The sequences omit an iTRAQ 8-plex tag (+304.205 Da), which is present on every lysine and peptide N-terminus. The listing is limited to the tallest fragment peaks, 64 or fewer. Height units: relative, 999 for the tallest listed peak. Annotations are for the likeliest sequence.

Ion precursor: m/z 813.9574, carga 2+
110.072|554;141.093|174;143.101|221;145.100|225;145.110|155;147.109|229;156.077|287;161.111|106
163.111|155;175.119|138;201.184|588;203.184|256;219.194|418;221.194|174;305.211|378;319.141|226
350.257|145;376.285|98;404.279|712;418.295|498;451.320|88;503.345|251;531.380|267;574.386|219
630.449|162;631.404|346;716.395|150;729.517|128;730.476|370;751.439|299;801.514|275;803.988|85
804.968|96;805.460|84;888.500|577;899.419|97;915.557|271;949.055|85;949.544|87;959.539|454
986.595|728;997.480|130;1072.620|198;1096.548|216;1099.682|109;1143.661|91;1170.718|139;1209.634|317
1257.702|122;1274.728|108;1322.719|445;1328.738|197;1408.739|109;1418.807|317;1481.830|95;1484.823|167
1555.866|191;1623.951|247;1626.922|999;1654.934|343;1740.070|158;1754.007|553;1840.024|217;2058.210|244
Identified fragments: 110.072 (imm H), 175.119 (y1), 418.295 (b1), 531.380 (b2), 630.449 (b3), 804.968 (p-18^2), 805.460 (p-17^2), 997.480 (y7), 1096.548 (y8), 1209.634 (y9), 1626.922 (p)
Top candidate: LLVHQRM[Oxidation]H[Oxidation]TR
Match confidence: 15%
Alternatives: LLVH[Oxidation]QRM[Oxidation]HTR, 15%; another sequence or form, 70%

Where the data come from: Species: Homo sapiens. A non-randomized clinical trial compared topical allogeneic adipose-derived stem cells in fibrin gel with fibrin gel alone for neuropathic diabetic foot ulcers. Wound scrapings from a subset of patients in each group were collected before (day 0) and one week after (day 7) application and profiled by iTRAQ proteomics to find proteins linked to healing. Sample conditions: material: wound scraping; clinical group: neuropathic diabetic foot ulcer. Protease used: trypsin. Tandem mass spectra were obtained on Q Exactive. Processing: isotope clusters collapsed and converted to charge 1; other peaks left as measured.